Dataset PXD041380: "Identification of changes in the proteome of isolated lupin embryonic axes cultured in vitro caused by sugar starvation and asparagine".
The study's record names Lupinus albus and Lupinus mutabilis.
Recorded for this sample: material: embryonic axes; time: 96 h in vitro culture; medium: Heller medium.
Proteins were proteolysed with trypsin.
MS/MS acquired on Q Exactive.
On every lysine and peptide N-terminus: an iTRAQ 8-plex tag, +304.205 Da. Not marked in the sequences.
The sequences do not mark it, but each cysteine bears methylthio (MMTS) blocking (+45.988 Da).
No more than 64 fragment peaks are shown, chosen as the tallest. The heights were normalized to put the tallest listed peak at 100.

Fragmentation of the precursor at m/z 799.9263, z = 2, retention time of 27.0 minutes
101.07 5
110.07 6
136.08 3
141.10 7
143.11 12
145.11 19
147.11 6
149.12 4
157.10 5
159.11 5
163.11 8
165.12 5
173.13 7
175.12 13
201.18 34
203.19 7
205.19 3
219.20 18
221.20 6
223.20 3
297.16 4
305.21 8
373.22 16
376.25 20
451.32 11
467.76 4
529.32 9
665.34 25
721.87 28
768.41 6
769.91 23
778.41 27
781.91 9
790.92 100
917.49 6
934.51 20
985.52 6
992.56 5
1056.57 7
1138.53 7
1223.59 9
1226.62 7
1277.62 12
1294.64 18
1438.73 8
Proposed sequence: ASSDLYERPTR (near certain, 99%)
Monoisotopic mass: 1597.8367 Da | Precursor mass error: +0.8 ppm | Share of listed intensity explained: 47% | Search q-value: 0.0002 | Residues the ladder does not order: S2-D4, Y6-E7, P9-T10
Labelled peaks:
790.92	prec-H2O^2
778.41	b5
665.34	b4
376.25	b1
934.51	y7
373.22	y3
175.12	y1
1223.59	y10
529.32	y4
305.21	whole tag
1226.62	b8
917.49	y7-NH3
467.76	y7^2
136.08	imm. Y